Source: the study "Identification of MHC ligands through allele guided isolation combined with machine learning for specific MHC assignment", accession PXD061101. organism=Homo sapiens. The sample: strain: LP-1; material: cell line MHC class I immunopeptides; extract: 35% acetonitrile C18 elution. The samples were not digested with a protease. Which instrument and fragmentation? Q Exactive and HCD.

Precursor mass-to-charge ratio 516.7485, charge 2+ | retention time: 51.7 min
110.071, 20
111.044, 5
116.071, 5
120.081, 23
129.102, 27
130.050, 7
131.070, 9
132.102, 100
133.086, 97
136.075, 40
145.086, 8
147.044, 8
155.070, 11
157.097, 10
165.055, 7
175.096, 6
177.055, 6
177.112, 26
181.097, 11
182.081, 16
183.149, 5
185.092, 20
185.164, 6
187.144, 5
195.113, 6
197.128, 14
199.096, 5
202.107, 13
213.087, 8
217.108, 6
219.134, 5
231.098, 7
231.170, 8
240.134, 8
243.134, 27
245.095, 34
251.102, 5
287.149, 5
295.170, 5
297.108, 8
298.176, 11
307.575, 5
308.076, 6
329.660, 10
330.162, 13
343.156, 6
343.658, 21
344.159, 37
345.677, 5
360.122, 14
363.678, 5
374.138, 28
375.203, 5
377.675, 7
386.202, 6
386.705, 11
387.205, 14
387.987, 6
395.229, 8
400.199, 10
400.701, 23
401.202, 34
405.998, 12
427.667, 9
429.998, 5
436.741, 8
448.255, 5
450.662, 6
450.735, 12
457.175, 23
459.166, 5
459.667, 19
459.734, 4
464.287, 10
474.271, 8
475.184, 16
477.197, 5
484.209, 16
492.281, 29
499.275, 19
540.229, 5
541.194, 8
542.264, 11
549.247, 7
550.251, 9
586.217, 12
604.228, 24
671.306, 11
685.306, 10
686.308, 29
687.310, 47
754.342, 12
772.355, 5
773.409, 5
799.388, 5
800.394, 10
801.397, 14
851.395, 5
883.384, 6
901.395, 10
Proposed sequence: SPIPM(ox)ETEL
Probability: 99%
Mass error: -2.0 ppm; Share of listed intensity explained: 17%; Cleavages seen: 7 of 8; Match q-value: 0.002; Source protein: Protein lin-54 homolog (LIN54, Q6MZP7); Residues: 36-44; Organism: Homo sapiens
Fragment assignments: 132.102 is y1; 243.134 is y2-H2O; 185.092 is b2; 754.342 is b7-H2O; 298.176 is b3; 542.264 is b5; 671.306 is b6; 901.395 is b8; 157.097 is a2; 395.229 is b4; 883.384 is b8-H2O; 772.355 is b7